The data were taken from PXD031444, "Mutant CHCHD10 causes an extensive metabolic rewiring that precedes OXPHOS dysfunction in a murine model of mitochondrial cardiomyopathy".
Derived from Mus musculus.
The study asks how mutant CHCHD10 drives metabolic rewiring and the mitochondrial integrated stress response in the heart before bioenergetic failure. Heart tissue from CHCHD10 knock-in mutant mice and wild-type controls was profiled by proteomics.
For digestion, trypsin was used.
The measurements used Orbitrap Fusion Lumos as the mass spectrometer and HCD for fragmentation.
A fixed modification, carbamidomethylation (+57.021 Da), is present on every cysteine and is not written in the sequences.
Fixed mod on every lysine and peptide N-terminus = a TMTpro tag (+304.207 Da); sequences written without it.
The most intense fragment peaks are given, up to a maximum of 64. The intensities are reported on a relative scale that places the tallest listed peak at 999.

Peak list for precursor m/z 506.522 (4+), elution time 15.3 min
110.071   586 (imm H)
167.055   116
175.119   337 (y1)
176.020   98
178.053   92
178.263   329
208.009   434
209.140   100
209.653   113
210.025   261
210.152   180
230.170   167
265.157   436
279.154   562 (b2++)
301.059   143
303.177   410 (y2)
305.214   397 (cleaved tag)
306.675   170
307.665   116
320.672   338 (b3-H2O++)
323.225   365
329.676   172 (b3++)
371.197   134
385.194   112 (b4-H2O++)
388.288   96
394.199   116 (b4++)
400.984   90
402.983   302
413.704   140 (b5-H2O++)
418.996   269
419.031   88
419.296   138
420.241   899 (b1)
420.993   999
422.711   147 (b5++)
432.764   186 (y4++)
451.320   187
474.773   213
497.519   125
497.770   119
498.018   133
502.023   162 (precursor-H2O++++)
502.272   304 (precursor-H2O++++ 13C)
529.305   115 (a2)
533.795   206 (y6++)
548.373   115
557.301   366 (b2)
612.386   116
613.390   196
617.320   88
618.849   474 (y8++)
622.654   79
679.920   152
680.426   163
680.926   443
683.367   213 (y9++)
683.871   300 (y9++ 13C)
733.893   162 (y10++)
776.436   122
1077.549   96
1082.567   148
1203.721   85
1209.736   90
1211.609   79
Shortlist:
#1 DHTEGLSDKEQR	99%
Calculated monoisotopic mass: 2022.0627 Da
Matched intensity: 46%
Backbone bonds with an ion: 9 of 11
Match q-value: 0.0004
Protein: Methylmalonic aciduria type A homolog, mitochondrial (Mmaa, Q8C7H1)
Position in protein: 70-81
Species: Mus musculus
Residues the ladder does not order: S7-D8, K9-E10